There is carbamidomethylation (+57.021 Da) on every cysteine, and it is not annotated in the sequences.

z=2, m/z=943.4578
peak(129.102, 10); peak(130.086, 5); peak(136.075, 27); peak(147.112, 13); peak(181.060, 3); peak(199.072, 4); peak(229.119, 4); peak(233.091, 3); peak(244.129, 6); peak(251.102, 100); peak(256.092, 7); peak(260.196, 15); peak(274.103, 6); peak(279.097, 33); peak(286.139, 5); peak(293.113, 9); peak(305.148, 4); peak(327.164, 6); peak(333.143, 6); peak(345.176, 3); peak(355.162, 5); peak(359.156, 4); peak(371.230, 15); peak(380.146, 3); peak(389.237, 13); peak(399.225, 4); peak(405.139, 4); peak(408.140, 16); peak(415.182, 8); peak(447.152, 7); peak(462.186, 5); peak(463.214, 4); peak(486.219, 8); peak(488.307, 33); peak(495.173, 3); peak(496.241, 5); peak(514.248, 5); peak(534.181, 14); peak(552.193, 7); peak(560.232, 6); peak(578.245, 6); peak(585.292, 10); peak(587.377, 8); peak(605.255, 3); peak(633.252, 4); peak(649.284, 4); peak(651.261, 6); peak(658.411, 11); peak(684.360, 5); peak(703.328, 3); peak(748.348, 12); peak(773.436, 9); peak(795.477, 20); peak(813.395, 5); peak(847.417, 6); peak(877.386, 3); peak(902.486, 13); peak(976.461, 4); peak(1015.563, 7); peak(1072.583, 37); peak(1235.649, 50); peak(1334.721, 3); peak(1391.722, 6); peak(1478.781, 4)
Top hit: DYESGVYGLEDAVVEIK (very strong, 99%)
Mass error: +0.9 ppm
Matched intensity: 77%
Bonds covered: 15 of 16
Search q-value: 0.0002
Precursor neutral mass: 1884.901 Da
Labelled peaks: 147.11 is y1 +K, 260.20 is y2 +I, 389.24 is y3 +E, 488.31 is y4 +V, 587.38 is y5 +V, 658.41 is y6 +A, 773.44 is y7 +D, 902.49 is y8 +E, 1015.56 is y9 +L, 1072.58 is y10 +G, 1235.65 is y11 +Y, 1334.72 is y12 +V, 1391.72 is y13 +G, 1478.78 is y14 +S, 279.10 is b2 +DY, 408.14 is b3 +E, 495.17 is b4 +S, 552.19 is b5 +G, 651.26 is b6 +V, 129.10 is y1-H2O, 130.09 is y1-NH3, 371.23 is y3-H2O, 534.18 is b5-H2O, 633.25 is b6-H2O, 251.10 is a2, 380.15 is a3, 229.12 is int. VE, 244.13 is int. SGV, 256.09 is int. ESG-H2O, 274.10 is int. ESG, 286.14 is int. DAV, 293.11 is int. YE, 399.23 is int. AVVE, 415.18 is int. GLED, 463.21 is int. YGLE, 136.08 is immonium Y

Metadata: Peptides were generated by digestion with trypsin. These spectra were measured on Orbitrap Fusion Lumos.